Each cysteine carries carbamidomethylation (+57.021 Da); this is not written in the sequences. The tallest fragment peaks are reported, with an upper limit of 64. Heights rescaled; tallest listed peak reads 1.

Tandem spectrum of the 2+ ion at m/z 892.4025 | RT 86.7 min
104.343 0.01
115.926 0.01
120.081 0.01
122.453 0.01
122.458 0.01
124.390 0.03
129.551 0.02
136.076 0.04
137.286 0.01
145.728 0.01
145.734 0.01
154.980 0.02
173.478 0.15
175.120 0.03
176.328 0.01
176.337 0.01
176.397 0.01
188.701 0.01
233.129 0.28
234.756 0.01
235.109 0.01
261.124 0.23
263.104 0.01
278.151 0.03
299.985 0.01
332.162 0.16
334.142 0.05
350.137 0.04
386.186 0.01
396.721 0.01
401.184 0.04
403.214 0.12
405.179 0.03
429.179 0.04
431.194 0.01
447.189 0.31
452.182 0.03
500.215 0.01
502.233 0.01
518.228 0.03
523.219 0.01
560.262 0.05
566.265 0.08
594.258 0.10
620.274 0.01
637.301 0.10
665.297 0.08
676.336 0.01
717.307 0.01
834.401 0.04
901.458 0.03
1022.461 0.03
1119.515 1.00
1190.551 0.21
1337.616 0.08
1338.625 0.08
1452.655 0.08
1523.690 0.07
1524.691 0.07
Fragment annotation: 175.120 y1 +R; 403.214 y3 +PM; 676.336 y5 +CI; 834.401 y7 +GT; 1022.461 y9 +MG; 1119.515 y10 +P; 560.262 y10²⁺; 1190.551 y11 +A; 1337.616 y12 +F; 1452.655 y13 +D; 1523.690 y14 +A; 261.124 b2 +PY; 332.162 b3 +A; 447.189 b4 +D; 594.258 b5 +F; 665.297 b6 +A; 386.186 y3-NH3; 429.179 b4-H2O; 233.129 a2; 566.265 a5; 637.301 a6; 235.109 internal YA; 263.104 internal DF; 334.142 internal ADF; 350.137 internal YAD; 405.179 internal ADFA; 431.194 internal DFAP; 120.081 immonium F; 136.076 immonium Y; 1338.625 y12 isotope; 1524.691 y14 isotope
Putative IDs:
* PYADFAPMGGTCIPMR (confident)
Formula: C78H118N20O22S3
Calculated mass: 1782.7892 Da
Error: +0.7 ppm
Intensity explained: 85%
Source protein: Adenylylsulphate reductase, beta subunit (aprB, Q72DT3)
Position in protein: 66-81
Taxon: Nitratidesulfovibrio vulgaris

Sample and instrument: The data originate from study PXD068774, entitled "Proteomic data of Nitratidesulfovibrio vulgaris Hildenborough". Sampled organism(s): Nitratidesulfovibrio vulgaris str. Hildenborough. Recorded for this sample: strain: Hildenborough DSM 644; material: whole cell pellet; treatment: no sulfamethoxazole; dose: 0 µM; medium: hydrogen, acetate, sulfate; time: day 31, late stationary phase; extract: tryptic digest of crude extract. Peptides were generated by digestion with trypsin. Run on Orbitrap Fusion, fragmented with HCD.